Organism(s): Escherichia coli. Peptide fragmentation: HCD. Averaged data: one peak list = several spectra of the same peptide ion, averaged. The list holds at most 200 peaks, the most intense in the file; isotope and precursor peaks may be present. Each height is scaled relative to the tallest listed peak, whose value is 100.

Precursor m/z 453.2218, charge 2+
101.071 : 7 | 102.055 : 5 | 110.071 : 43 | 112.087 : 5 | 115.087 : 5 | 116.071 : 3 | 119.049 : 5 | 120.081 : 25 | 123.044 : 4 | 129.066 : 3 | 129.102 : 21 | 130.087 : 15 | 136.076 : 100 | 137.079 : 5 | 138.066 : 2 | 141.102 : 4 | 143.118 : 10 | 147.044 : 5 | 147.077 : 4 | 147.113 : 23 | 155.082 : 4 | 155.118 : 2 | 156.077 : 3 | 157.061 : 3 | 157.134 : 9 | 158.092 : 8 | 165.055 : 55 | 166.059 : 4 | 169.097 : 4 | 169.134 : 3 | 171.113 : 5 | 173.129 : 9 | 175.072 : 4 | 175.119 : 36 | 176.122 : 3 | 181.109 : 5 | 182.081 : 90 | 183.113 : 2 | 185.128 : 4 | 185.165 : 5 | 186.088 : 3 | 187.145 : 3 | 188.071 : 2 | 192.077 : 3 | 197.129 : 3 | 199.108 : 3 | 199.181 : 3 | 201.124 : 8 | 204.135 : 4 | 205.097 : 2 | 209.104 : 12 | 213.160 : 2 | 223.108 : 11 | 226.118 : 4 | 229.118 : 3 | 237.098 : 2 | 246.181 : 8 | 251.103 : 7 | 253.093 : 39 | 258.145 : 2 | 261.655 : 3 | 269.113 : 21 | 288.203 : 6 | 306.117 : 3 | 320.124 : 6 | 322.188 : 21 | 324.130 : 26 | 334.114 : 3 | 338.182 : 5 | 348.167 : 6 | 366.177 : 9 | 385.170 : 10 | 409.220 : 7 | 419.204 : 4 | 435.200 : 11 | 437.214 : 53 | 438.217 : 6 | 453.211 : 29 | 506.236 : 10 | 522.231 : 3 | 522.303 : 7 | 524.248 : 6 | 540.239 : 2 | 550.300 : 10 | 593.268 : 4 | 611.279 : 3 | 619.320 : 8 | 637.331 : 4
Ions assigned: y1 at 182.081 | y2 at 269.113 | b2 at 185.128 | b3 at 322.188 | b4 at 437.214 | b5 at 550.300 | b6 at 637.331 | y2-18 at 251.103 | b4-18 at 419.204 | b6-18 at 619.320 | a2 at 157.134 | a4 at 409.220 | a5 at 522.303 | SS-28 internal at 147.077 | SS-18 internal at 157.061 | IS-28 internal at 173.129 | SS internal at 175.072 | AH-28 internal at 181.109 | IS-18 internal at 183.113 | IS internal at 201.124 | AH internal at 209.104 | DI internal at 229.118 | HD internal at 253.093 | AHD internal at 324.130 | HDI internal at 366.177 | HDIS internal at 453.211 | imm H at 110.071 | imm Y at 136.076 | imm Y M+1 at 137.079 | b4 M+1 at 438.217
Rank 1: IAHDISSY
Certainty: 0.99
Competing matches: none
Formula: C40H60N10O14 | Intensity explained: 57% | Bonds covered: 6 of 7 | Stretches of unproven order: I1-A2